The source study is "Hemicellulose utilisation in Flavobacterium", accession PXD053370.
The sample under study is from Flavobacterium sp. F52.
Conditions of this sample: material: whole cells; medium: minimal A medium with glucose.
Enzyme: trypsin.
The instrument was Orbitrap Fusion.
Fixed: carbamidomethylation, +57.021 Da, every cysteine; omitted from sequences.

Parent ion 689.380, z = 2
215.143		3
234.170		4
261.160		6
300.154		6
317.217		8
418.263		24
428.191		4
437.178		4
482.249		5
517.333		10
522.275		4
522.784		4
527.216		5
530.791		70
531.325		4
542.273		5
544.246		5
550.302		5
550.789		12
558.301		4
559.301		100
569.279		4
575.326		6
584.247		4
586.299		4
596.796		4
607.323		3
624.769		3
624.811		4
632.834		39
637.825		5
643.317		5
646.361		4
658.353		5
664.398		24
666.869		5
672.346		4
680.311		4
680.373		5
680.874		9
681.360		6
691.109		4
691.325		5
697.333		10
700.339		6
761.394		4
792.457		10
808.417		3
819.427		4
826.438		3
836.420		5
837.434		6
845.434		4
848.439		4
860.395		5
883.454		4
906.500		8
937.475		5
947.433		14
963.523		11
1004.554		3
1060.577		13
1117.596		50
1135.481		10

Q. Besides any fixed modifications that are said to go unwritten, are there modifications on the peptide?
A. No reportable modification.

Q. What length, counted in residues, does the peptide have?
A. It contains 13 residues.

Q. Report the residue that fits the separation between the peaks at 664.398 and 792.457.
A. The step is 128.059; glutamine (Q) has residue mass 128.059 and matches it.

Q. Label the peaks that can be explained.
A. 261.16 [b2]; 317.22 [y3]; 418.26 [y4]; 517.33 [y5]; 522.28 [y10-NH3 2+]; 530.79 [y10 2+]; 544.25 [int. PGNQF]; 550.30 [y11-H2O 2+]; 550.79 [y11-NH3 2+]; 558.30 [a6]; 559.30 [y11 2+]; 586.30 [b6]; 632.83 [y12 2+]; 643.32 [int. PGNQFV]; 664.40 [y6]; 680.37 [p-H2O 2+]; 697.33 [b7-NH3]; 792.46 [y7]; 906.50 [y8]; 963.52 [y9]; 1060.58 [y10]; 1117.60 [y11]

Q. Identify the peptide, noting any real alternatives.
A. IFGPGNQFVTVAK
Est. probability: 0.99
Also possible: none

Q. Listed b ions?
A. b2 and b6.

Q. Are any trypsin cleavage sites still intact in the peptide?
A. Count: 0.

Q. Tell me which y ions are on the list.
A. y3, y4, y5, y6, y7, y8, y9, y10, y11 and y12.

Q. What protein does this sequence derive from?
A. Histidinol dehydrogenase (hisD, A0A444VYD7, Flavobacterium anhuiense), residues 212 to 224.